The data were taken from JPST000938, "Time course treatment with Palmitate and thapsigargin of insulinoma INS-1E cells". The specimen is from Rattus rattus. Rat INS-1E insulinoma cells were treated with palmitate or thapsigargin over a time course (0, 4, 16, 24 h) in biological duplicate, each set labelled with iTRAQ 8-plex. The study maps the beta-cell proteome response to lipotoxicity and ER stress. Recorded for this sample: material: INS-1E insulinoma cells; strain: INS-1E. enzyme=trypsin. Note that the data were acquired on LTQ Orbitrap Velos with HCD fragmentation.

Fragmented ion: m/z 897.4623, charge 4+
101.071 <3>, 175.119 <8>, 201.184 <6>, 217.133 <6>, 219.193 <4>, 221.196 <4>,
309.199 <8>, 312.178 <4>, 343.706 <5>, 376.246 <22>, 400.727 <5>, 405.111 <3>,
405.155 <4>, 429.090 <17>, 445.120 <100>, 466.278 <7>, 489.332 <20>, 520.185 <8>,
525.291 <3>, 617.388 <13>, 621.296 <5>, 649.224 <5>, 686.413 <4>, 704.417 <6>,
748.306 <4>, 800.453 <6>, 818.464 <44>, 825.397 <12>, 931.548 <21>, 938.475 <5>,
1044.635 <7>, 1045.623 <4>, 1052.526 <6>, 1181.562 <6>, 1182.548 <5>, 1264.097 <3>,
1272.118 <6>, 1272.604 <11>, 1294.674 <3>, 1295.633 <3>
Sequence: [+304.2054]-ALQSNILPFC[+57.0215]DEVM[+15.9949]QLLLENLGNENVHR, very high, 99%
Molecular formula: C148[13C]7H252N43[15N]O49S2 | Calculated monoisotopic mass: 3585.8226 Da | Precursor mass error: -0.7 ppm | Share of listed intensity explained: 58% | Cleavages seen: 15 of 27 | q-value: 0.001 | Protein match: Importin subunit beta-1 (Kpnb1, P52296) | Residues: 679-706 | Observed mass: 3585.820 Da
Labelled peaks: {"imm(Q)": 101.071, "y1": 175.119, "y2": 312.178, "b1": 376.246, "int(C[+57.0215]DE)": 405.111, "int(PFC[+57.0215])": 405.155, "b2": 489.332, "int(PFC[+57.0215]D)": 520.185, "y4": 525.291, "b3": 617.388, "int(PFC[+57.0215]DE)": 649.224, "b4-H2O": 686.413, "b4": 704.417, "int(PFC[+57.0215]DEV)": 748.306, "b5-H2O": 800.453, "b5": 818.464, "y7": 825.397, "b6": 931.548, "y8": 938.475, "b7": 1044.635, "b7 isotope": 1045.623, "y9": 1052.526, "y10": 1181.562, "y10 isotope": 1182.548, "y21 2+": 1272.118, "y21 2+ isotope": 1272.604, "y11": 1294.674}